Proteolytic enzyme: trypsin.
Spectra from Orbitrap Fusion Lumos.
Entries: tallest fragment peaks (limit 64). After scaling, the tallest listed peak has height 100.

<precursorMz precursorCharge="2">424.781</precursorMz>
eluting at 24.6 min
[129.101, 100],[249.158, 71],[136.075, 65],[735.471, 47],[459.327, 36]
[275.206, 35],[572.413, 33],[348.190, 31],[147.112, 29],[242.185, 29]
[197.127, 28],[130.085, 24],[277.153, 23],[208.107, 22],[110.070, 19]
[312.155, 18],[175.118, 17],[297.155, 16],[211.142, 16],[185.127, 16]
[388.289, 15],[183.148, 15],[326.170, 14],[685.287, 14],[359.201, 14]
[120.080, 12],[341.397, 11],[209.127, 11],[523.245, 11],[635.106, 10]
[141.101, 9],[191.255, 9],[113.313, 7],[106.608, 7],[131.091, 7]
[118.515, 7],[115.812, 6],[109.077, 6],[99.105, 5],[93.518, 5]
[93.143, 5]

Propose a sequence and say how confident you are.
IYIALKK, probability 99%

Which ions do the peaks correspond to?
129.101 is y1-H2O, 130.085 is y1-NH3, 136.075 is immonium Y, 147.112 is y1, 185.127 is internal IA, 242.185 is internal LK, 249.158 is a2, 275.206 is y2, 277.153 is b2, 348.190 is internal YIA, 388.289 is y3, 459.327 is y4, 572.413 is y5, 735.471 is y6

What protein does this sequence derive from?
Glycoside hydrolase family 92 (Fjoh_3125, A5FF75), residues 432 to 438.

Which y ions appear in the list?
y1, y2, y3, y4, y5 and y6.